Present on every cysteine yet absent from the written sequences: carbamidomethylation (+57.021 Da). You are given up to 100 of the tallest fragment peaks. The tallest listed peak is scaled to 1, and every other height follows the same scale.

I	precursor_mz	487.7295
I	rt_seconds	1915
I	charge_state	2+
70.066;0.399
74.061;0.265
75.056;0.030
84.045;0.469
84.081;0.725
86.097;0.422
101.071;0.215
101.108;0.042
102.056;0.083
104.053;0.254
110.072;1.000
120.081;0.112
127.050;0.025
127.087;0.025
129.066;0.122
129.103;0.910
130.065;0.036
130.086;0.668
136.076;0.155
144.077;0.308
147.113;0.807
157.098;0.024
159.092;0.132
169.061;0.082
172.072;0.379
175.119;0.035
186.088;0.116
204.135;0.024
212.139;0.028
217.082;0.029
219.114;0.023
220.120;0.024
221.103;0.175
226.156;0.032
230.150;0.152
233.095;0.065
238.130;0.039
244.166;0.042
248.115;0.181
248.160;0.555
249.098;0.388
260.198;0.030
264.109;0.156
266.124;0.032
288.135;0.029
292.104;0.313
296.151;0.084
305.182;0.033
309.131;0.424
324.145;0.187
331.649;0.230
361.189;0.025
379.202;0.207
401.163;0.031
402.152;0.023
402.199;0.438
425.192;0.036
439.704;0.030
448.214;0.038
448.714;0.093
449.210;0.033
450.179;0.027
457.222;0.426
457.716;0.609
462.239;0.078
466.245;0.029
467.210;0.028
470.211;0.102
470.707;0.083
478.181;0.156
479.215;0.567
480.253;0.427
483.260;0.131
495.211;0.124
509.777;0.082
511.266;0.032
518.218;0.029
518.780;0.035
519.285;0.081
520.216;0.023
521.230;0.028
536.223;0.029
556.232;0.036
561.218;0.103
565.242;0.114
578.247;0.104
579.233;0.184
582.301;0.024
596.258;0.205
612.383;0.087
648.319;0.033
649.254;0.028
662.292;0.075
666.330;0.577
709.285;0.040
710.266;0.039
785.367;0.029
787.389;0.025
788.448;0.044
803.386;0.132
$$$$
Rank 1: (+43.01)-QHWTMTK, almost certain
Modifications: carbamylation on the N-terminus | Elemental formula: C42H63N13O12S | Theoretical neutral mass: 973.4440 Da | Mass error: +0.5 ppm | Share of listed intensity explained: 67% | Source protein: Transcription intermediary factor 1-beta (TRIM28, Q13263) | Position in protein: 331-337 | Species: Homo sapiens | Neutral mass: 973.444 Da
Peak labels:
* 147.113 = y1
* 248.160 = y2
* 379.202 = y3
* 480.253 = y4
* 666.330 = y5
* 803.386 = y6
* 402.199 = y6(2+)
* 172.072 = b1
* 309.131 = b2
* 495.211 = b3
* 596.258 = b4
* 129.103 = y1-H2O
* 130.086 = y1-NH3
* 230.150 = y2-H2O
* 361.189 = y3-H2O
* 462.239 = y4-H2O
* 648.319 = y5-H2O
* 292.104 = b2-NH3
* 478.181 = b3-NH3
* 578.247 = b4-H2O
* 579.233 = b4-NH3
* 709.285 = b5-H2O
* 710.266 = b5-NH3
* 144.077 = a1
* 467.210 = a3
* 479.215 = precursor-NH3(2+)
* 233.095 = TM internal
* 288.135 = WT internal
* 296.151 = HW-CO internal
* 324.145 = HW internal
* 425.192 = HWT internal
* 556.232 = HWTM internal
* 74.061 = imm T
* 84.045 = imm Q-NH3
* 84.081 = imm K-NH3
* 101.071 = imm Q
* 101.108 = imm K
* 104.053 = imm M
* 110.072 = imm H
* 159.092 = imm W

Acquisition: Organism of origin: Homo sapiens. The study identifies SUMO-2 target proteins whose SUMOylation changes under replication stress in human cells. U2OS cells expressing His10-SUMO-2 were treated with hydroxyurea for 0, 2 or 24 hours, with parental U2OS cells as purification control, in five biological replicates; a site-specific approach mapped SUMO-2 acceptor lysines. Sample details: strain: U2OS; treatment: hydroxyurea; time: 2 h; extract: His10-SUMO-2 conjugate purification (denaturing). The protease here was trypsin. Precursor fragmentation: HCD.